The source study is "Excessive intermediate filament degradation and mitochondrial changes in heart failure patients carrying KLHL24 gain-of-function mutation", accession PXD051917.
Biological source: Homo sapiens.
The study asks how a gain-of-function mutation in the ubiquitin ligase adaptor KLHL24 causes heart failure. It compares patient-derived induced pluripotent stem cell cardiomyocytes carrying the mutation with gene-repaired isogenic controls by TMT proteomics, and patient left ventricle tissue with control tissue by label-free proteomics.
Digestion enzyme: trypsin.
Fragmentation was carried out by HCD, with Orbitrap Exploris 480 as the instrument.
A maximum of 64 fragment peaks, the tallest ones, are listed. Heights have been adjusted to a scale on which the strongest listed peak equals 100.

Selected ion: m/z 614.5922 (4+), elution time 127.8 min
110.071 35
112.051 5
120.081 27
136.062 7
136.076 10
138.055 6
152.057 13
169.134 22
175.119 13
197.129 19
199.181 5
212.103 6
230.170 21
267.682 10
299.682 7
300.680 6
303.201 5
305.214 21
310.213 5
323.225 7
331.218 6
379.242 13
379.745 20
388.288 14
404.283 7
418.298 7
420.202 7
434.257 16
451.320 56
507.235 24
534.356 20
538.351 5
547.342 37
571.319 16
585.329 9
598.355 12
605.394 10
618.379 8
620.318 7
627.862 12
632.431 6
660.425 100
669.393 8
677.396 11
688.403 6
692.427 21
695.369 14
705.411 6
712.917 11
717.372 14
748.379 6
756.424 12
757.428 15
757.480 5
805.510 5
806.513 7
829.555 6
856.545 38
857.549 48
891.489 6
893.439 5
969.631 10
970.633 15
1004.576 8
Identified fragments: 175.119 [y1 +R], 420.202 [y4 +GGM], 507.235 [y5 +S], 620.318 [y6 +L], 717.372 [y7 +P], 695.369 [b3 +[+304.2071]-DFQ], 891.489 [b5 +PV], 1004.576 [b6 +L], 571.319 [b7²⁺ +H], 627.862 [b8²⁺ +L], 677.396 [b9²⁺ +V], 712.917 [b10²⁺ +A], 310.213 [PVL internal], 110.071 [imm. H], 120.081 [imm. F], 305.214 [tag ion]
Top candidate: [+304.2071]-DFQPVLHLVALNSPLSGGMR
Conf.: confident
PTMs: a TMTpro tag on the N-terminus
Precursor error: +0.8 ppm
Intensity explained: 25%
Cleavages seen: 12 of 19
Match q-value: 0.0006
Source protein: Collagen alpha-1(XVIII) chain (COL18A1, P39060)
Species: Homo sapiens
Neutral mass: 2454.340 Da
Probably mixed in: [+304.2071]-ELLPVLISAM[+15.9949]K[+304.2071] [z=3] - 451.320 [y1], 547.342 [b2], 598.355 [y2], 660.425 [b3], 669.393 [y3], 756.424 [y4], 757.480 [b4], 856.545 [b5], 969.631 [b6]